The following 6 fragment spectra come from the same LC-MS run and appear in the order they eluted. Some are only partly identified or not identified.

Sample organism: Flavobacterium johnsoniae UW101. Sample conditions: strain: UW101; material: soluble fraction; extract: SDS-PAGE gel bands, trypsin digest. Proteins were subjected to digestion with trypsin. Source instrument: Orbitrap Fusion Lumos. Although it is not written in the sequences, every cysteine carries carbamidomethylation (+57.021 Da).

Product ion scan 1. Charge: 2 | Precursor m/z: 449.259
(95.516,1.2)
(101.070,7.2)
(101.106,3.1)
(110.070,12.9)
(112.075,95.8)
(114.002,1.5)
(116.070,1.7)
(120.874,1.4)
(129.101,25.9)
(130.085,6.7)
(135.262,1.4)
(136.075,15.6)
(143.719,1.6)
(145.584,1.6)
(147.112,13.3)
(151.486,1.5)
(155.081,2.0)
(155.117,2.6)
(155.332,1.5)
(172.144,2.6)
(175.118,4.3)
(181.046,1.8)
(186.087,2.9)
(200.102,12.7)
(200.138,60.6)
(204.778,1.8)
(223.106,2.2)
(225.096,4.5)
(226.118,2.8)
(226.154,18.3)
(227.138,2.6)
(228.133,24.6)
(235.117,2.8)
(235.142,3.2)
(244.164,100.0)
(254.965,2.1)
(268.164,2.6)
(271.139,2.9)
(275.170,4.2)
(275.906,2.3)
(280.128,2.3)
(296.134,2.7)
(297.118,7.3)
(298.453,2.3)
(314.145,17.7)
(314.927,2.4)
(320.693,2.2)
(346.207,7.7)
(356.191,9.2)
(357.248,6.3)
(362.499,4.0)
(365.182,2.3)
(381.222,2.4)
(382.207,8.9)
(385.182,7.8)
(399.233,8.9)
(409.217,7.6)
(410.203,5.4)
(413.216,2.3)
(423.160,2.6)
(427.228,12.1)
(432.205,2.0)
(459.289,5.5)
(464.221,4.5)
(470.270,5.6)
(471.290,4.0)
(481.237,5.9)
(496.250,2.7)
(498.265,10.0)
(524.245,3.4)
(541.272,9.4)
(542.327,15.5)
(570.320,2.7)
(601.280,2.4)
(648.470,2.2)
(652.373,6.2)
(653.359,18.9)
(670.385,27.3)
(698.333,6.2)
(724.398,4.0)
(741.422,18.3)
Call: K(+27.99)AQANIPK - 70%; alternatively (+27.99)-KAQANIPK - 20%
Fragment matches, taking the likeliest candidate: Imm-Q 101.070, Imm-K 101.106, a1+ 129.101, y1-NH3+ 130.085, y1+ 147.112, internal AN 186.087, internal AQ 200.102, a2+ 200.138, y2-H2O+ 226.154, y2-NH3+ 227.138, b2+ 228.133, y2+ 244.164, b5++ 271.139, internal QAN 314.145, b3+ 356.191, y3+ 357.248, internal AQAN 385.182, a4+ 399.233, b4-H2O+ 409.217, b4-NH3+ 410.203, b4+ 427.228, y4+ 471.290, b5-NH3+ 524.245, b5+ 541.272, y5+ 542.327, y6-NH3+ 653.359, y6+ 670.385, y7-NH3+ 724.398, y7+ 741.422

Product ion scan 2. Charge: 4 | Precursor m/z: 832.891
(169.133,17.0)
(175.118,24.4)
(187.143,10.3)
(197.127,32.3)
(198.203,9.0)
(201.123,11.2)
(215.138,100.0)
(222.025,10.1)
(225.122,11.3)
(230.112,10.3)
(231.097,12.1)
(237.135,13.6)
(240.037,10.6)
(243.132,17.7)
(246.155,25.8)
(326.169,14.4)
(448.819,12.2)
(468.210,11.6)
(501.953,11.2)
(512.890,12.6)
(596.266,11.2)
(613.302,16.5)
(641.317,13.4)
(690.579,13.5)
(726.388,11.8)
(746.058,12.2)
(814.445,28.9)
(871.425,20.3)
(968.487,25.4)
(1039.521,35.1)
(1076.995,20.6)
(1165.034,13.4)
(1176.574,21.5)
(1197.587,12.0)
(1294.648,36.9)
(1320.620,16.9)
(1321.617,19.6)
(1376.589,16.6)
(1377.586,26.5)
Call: EITEGSIFHVETYGLNAM(+15.99)GSHANQLSAHE(+14.02)R - 35%
Fragment matches: y1+ 175.118, internal SI 201.123, a2+ 215.138, b2-H2O+ 225.122, internal TE 231.097, internal HV 237.135, b2+ 243.132, b3-H2O+ 326.169, y5+ 613.302, y6+ 726.388, y8+ 968.487, y9+ 1039.521, b20++ 1076.995, y10+ 1176.574, y12+ 1320.620, y12+ isotope 1321.617

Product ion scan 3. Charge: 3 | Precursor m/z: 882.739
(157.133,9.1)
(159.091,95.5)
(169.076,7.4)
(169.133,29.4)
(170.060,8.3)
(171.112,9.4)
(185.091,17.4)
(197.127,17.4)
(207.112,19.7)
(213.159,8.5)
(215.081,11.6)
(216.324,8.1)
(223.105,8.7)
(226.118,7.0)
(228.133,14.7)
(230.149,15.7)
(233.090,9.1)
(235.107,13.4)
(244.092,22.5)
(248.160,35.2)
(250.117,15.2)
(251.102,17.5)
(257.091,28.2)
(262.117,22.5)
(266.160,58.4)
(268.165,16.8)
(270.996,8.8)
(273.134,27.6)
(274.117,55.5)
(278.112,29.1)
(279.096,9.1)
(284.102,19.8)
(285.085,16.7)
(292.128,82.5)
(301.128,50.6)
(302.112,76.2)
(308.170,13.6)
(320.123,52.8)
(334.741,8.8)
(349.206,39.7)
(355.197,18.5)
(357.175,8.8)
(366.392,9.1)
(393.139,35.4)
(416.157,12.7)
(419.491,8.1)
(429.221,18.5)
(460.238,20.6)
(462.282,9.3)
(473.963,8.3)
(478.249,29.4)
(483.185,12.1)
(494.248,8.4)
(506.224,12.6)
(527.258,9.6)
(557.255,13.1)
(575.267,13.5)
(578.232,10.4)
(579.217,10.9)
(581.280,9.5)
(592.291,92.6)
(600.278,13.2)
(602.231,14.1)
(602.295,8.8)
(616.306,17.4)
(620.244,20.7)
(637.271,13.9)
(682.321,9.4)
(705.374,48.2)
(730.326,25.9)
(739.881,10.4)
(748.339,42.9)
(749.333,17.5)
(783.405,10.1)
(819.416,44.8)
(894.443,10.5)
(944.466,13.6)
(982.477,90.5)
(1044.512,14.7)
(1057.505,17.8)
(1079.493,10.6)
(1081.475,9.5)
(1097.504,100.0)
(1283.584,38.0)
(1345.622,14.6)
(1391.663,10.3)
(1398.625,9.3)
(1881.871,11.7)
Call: (+42.01)-NYYHKPVASFNWDYNINETTK - 90%
Fragment matches: Imm-W 159.091, internal PV-CO 169.133, internal VA 171.112, internal PV 197.127, internal SF-CO 207.112, internal NI 228.133, y2-H2O+ 230.149, internal SF 235.107, internal NE 244.092, y2+ 248.160, internal YN-CO 250.117, internal DY-CO 251.102, internal FN 262.117, internal HK 266.160, internal PVA 268.165, internal YH-CO 273.134, internal YN 278.112, internal DY 279.096, a2+ 292.128, internal YH 301.128, b2-H2O+ 302.112, b2+ 320.123, y3+ 349.206, internal PVAS 355.197, internal INE 357.175, internal DYN 393.139, internal NWD 416.157, internal YHK 429.221, y4-H2O+ 460.238, internal HKPV 462.282, y4+ 478.249, b3+ 483.185, internal DYNI 506.224, y5-NH3+ 575.267, internal NWDY 579.217, y5+ 592.291, b4-H2O+ 602.231, internal PVASFN 616.306, b4+ 620.244, b11++ 682.321, y6+ 705.374, b5-H2O+ 730.326, b5+ 748.339, y7+ 819.416, b7+ 944.466, y8+ 982.477, y9-H2O+ 1079.493, y9+ 1097.504, y10+ 1283.584, b11-H2O+ 1345.622, y16-NH3+ 1881.871

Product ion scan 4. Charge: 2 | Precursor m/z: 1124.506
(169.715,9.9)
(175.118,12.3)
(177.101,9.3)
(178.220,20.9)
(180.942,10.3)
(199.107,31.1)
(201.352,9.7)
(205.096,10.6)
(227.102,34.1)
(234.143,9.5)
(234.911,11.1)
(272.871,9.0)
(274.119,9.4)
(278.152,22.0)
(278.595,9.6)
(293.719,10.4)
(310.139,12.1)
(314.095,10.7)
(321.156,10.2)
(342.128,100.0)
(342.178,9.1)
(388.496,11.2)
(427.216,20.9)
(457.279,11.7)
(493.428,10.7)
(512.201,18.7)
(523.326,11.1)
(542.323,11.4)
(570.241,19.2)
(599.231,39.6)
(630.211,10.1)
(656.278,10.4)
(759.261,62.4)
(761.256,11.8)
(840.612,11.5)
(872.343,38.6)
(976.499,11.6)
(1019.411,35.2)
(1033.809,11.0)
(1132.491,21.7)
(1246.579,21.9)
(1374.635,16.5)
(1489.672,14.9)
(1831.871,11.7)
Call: FGTPEDIDGALLFLCSDM(+31.99)SK - 35%
Fragment matches: a2+ 177.101, b2+ 205.096, y2+ 234.143, internal PED 342.128, y4+ 512.201, internal PEDID 570.241, y5+ 599.231, y6+ 759.261, y7+ 872.343, y8+ 1019.411, y9+ 1132.491

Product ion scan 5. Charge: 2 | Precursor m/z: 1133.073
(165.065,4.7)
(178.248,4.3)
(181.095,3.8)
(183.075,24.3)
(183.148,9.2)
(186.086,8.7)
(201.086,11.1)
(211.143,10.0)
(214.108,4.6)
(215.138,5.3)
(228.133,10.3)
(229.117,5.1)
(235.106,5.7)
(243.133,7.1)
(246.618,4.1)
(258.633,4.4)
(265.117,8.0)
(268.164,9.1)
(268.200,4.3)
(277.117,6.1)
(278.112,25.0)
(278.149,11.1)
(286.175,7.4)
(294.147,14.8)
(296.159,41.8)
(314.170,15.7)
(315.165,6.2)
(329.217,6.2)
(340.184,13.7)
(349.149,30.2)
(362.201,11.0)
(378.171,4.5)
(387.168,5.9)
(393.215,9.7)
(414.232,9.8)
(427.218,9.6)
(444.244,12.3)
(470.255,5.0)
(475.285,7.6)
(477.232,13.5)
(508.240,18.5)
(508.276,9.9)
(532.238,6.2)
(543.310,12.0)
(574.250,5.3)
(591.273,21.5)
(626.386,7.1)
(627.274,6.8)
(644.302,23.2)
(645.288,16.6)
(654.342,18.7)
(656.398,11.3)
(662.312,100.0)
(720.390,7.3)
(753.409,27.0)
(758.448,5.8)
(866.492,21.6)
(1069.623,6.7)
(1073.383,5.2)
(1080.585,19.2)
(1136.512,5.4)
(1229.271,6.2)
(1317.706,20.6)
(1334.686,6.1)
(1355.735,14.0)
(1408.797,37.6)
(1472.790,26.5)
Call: (+42.01)-ASIYNAMPIESVQVLVDVM(+15.99)K - 85%
Fragment matches: b2-H2O+ 183.075, internal PI-CO 183.148, internal NA 186.086, b2+ 201.086, internal PI 211.143, internal IE-CO 215.138, internal VQ 228.133, internal IE 243.133, y2-NH3+ 277.117, internal YN 278.112, a3+ 286.175, y2+ 294.147, b3-H2O+ 296.159, b3+ 314.170, internal SVQ 315.165, y3-CH4SO+ 329.217, internal PIE 340.184, internal YNA 349.149, y3+ 393.215, internal SVQV 414.232, internal PIES 427.218, y4-CH4SO+ 444.244, b4+ 477.232, y4+ 508.240, y5-CH4SO+ 543.310, b5-NH3+ 574.250, b5+ 591.273, b6-H2O+ 644.302, b6-NH3+ 645.288, internal PIESVQ 654.342, y6-CH4SO+ 656.398, b6+ 662.312, y6+ 720.390, y10-CH4SO+ 1069.623, y13-CH4SO+ 1408.797, y13+ 1472.790

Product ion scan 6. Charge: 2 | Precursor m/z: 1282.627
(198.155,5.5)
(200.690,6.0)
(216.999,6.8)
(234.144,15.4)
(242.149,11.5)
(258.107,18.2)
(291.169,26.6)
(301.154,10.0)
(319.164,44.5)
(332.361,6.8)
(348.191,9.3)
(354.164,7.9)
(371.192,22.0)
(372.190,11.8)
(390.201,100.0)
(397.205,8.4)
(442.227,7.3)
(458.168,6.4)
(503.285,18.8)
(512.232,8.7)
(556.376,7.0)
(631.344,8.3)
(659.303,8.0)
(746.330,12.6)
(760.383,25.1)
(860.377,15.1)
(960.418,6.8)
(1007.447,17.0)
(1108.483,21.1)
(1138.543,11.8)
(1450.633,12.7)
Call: (+42.01)-IYAIQELQLDNITFNSFDYSK - 90%
Fragment matches: y2+ 234.144, internal IQ 242.149, internal QE 258.107, a2+ 291.169, b2-H2O+ 301.154, b2+ 319.164, internal YAI 348.191, internal IQE 371.192, b3-H2O+ 372.190, b3+ 390.201, y3+ 397.205, internal AIQE 442.227, b4+ 503.285, y4+ 512.232, b5+ 631.344, y5+ 659.303, y6+ 746.330, b6+ 760.383, y7+ 860.377, y8+ 1007.447, y9+ 1108.483, y12+ 1450.633